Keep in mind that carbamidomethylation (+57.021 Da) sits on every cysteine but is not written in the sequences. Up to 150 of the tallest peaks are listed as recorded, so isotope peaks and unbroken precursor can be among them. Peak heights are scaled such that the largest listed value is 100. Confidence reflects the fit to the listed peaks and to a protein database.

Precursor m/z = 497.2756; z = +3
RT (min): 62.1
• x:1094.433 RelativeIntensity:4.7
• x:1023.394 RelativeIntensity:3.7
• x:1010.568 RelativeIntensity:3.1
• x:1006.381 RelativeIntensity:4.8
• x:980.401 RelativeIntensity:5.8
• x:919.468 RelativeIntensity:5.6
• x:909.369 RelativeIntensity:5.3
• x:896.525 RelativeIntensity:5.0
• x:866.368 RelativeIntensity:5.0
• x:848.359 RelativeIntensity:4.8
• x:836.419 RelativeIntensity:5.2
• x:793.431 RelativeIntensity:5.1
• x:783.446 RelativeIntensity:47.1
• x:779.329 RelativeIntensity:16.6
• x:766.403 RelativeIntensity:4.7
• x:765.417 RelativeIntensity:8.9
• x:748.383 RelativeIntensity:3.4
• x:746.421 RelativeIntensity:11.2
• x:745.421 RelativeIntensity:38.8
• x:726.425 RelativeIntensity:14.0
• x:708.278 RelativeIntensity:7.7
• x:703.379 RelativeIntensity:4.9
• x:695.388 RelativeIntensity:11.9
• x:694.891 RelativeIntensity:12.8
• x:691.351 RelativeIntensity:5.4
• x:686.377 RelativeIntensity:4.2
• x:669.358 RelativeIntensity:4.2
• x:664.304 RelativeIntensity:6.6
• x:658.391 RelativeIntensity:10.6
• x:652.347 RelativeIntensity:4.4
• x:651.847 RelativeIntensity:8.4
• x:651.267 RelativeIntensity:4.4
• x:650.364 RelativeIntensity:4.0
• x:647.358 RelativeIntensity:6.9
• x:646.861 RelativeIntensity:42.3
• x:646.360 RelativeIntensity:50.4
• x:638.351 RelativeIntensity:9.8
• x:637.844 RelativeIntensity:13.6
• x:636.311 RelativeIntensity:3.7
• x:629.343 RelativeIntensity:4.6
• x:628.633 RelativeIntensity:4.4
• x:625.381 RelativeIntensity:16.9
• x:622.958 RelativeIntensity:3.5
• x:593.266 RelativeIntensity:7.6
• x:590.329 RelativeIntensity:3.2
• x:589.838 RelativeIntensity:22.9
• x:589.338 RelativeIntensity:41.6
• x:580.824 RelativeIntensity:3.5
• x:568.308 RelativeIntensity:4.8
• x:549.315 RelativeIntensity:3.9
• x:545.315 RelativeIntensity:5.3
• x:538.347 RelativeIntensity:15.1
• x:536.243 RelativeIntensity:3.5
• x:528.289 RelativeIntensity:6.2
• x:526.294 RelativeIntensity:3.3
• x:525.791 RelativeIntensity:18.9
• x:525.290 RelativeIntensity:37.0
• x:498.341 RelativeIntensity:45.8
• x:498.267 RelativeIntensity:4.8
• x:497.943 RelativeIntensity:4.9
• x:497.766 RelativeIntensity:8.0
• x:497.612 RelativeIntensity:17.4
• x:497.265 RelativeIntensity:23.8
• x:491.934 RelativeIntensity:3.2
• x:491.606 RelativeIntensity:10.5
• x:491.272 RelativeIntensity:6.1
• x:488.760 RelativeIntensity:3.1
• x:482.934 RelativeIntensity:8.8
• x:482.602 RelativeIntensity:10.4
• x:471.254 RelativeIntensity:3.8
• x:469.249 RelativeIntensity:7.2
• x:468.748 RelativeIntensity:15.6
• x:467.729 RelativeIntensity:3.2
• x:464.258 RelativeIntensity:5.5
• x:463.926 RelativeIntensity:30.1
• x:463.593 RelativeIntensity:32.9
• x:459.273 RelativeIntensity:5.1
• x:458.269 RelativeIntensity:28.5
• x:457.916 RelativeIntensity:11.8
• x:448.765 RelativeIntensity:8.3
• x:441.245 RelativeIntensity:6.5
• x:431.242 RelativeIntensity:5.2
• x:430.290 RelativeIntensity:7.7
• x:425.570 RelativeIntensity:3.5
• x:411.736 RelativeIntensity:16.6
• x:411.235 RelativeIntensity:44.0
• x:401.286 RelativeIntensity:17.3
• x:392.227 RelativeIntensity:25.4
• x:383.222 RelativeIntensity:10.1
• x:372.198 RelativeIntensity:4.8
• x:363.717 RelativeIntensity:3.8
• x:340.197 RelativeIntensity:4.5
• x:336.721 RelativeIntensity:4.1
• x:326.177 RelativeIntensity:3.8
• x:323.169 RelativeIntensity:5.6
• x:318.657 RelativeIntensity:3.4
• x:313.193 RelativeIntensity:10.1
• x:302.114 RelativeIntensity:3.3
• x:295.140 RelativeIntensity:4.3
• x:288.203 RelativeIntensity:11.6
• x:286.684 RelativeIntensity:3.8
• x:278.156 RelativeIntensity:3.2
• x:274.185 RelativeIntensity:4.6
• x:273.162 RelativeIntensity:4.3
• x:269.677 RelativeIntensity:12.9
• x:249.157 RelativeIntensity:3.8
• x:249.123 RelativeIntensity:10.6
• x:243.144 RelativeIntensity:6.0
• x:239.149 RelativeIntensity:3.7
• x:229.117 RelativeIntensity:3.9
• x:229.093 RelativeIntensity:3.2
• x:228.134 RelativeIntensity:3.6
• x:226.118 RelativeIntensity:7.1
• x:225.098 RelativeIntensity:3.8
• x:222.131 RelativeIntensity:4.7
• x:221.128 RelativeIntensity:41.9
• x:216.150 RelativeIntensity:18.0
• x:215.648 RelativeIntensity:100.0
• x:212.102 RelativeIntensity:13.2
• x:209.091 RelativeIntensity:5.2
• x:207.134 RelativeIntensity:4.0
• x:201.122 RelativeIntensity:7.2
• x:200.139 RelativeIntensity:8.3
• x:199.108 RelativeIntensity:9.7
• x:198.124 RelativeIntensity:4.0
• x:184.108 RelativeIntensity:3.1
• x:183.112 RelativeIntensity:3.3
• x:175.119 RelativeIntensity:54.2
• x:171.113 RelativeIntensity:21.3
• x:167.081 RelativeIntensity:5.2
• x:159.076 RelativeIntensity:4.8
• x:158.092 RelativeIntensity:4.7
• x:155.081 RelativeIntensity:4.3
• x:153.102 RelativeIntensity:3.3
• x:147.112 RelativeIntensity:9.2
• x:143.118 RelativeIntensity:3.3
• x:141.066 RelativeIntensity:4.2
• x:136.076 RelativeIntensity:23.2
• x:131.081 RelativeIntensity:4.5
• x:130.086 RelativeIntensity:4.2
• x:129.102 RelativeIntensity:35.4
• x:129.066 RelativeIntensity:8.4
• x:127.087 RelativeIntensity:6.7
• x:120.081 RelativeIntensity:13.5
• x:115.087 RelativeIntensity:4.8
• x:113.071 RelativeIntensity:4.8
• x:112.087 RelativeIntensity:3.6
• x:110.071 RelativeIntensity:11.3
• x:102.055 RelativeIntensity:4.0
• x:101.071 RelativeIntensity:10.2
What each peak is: y1 (175.12), y3 (430.29), y3++ (215.65), y4 (545.32), y4++ (273.16), y6++ (411.24), y7++ (468.75), y8++ (525.29), y9++ (589.34), y10++ (646.36), y10+++ (431.24), y11++ (694.89), y11+++ (463.59), b2 (199.11), b4 (441.25), b4++ (221.13), b6 (669.36), y1-NH3 (158.09), y3-NH3++ (207.13), y4-NH3 (528.29), y5-NH3 (691.35), y7-NH3 (919.47), y9-NH3++ (580.82), y10-NH3++ (637.84), y11-NH3++ (686.38), b3-H2O (295.14), b6-H2O++ (326.18), b7-NH3 (765.42), a2 (171.11), precursor-H2O+++ (491.27), PN-CO internal (184.11), ID-CO internal (201.12), PN internal (212.10), ID internal (229.12), NK internal (243.14), PNK internal (340.20), NKID internal (471.25), PNKID internal (568.31), immonium R-NH3 (112.09), immonium Y (136.08), y3++ iso1 (216.15), y6++ iso1 (411.74), y11+++ iso1 (463.93), y11+++ iso2 (464.26), y7++ iso1 (469.25), precursor-H2O+++ iso1 (491.61), y8++ iso1 (525.79), y8++ iso2 (526.29), y9++ iso1 (589.84), y10-NH3++ iso1 (638.35), y10++ iso1 (646.86), y10++ iso2 (647.36), y11++ iso1 (695.39)
Interpretation: TPNKIDLYDVRR 99%
Modified residues: none | Error: +0.1 ppm | Explained intensity: 51% | Bonds covered: 9 of 11 | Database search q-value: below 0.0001 | Protein match: Voltage-dependent calcium channel subunit alpha-2/delta-1 (Cacna2d1, O08532) | Position in protein: 229-240 | Protein's organism: Mus musculus
Further peaks fit a co-eluting peptide: AGSRYEDSNNLGTSHLLR (4+), giving b2 (129.07), y2 (288.20), b4 (372.20), y3 (401.29), y4 (538.35), y5 (625.38), b6 (664.30), y6 (726.43), b7 (779.33), y7 (783.45), b8 (866.37), y8 (896.53), b9 (980.40), y9 (1010.57)

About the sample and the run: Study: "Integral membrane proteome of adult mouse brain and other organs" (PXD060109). The sample material stems from Mus musculus. Conditions of this sample: genotype: wild type; material: skeletal muscle; extract: integral membrane fraction (carbonate-extracted); time: adult. Cleaved with trypsin.